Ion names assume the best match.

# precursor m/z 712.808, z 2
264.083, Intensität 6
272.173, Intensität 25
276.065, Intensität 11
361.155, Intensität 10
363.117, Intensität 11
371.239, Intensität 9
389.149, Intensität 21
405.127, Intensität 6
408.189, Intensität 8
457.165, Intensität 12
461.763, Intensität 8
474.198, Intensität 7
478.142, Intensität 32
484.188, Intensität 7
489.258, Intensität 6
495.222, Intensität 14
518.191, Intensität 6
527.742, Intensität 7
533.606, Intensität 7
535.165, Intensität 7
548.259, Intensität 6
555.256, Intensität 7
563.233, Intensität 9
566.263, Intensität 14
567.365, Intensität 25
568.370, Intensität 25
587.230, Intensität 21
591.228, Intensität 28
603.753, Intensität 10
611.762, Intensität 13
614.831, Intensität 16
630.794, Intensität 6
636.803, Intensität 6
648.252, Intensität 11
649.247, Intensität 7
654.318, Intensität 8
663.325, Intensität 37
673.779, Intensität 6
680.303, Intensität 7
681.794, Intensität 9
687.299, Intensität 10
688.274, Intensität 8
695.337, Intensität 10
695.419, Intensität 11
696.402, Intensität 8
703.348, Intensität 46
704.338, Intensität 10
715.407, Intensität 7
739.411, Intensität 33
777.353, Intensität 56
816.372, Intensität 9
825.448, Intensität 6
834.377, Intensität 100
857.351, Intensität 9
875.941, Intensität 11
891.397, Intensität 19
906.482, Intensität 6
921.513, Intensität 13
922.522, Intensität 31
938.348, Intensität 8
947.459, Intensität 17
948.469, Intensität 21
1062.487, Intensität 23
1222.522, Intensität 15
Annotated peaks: y3 +C(+57.02)TK = 408.189, y4 +S = 495.222, y5 +A = 566.263, y6 +N = 680.303, y7 +P = 777.353, y8 +G = 834.377, y9 +L = 947.459, y10 +D = 1062.487, y11 +C(+57.02) = 1222.522, y11^2 = 611.762, b3 +AMC(+57.02) = 363.117, b4 +D = 478.142, b5 +L = 591.228, b6 +G = 648.252, y5-18 = 548.259, y8-18 = 816.372, a5 = 563.233, C(+57.02)DL internal = 389.149
Assignment: AMC(+57.02)DLGPNASC(+57.02)TK
Confidence in the match: high
Elemental formula: C55H93N17O21S3; Theoretical neutral mass: 1423.5894 Da; Precursor neutral mass: 1423.601 Da

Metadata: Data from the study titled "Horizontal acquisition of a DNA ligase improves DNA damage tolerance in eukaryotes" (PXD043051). The material is from Adineta vaga. Experimental condition: material: whole animal soluble protein extract. The peptides come from proteins digested with trypsin. Instrument of acquisition: timsTOF Pro.